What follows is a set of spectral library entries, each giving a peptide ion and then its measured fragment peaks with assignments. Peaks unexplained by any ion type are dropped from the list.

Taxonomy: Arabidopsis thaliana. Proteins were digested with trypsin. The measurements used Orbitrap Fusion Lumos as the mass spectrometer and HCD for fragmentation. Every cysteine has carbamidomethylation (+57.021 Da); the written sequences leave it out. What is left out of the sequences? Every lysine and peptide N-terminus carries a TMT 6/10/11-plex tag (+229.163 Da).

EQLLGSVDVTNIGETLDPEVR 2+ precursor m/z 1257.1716
175.119[0.07] = y1 / 199.108[0.02] = internal PE-CO / 227.102[0.03] = internal PE / 230.170[0.12] = whole tag / 257.160[0.03] = y2-NH3 /
274.187[0.21] = y2 / 326.170[0.02] = internal LDP / 331.218[0.05] = a1 / 359.213[0.12] = b1 / 459.277[0.04] = a2 /
482.270[0.03] = y4-H2O / 483.257[0.06] = y4-NH3 / 487.272[0.21] = b2 / 500.283[1.00] = y4 / 572.361[0.10] = a3 /
598.282[0.02] = y5-NH3 / 600.356[0.17] = b3 / 713.440[0.15] = b4 / 770.461[0.07] = b5 / 829.439[0.03] = y7 /
839.487[0.02] = b6-H2O / 857.491[0.10] = b6 / 938.549[0.02] = b7-H2O / 956.560[0.05] = b7 / 1015.507[0.05] = y9 /
1071.589[0.16] = b8 / 1170.659[0.04] = b9 / 1248.163[0.03] = precursor-H2O 2+ / 1271.704[0.04] = b10 / 1343.669[0.04] = y12 /
1385.745[0.05] = b11 / 1442.748[0.06] = y13 / 1498.822[0.03] = b12 / 1557.776[0.03] = y14 / 1743.864[0.03] = y16 /
1800.904[0.04] = y17
Reliability: 0.99

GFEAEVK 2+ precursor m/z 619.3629
230.170[1.00] = whole tag / 287.192[0.08] = b1 / 376.277[0.71] = y1 / 434.262[0.06] = b2 / 475.345[0.16] = y2 /
563.304[0.15] = b3 / 604.388[0.05] = y3 / 610.361[0.07] = precursor-H2O 2+ / 634.342[0.08] = b4 / 675.425[0.16] = y4 /
763.385[0.26] = b5 / 804.468[0.06] = y5 / 862.455[0.09] = b6
Reliability: 0.99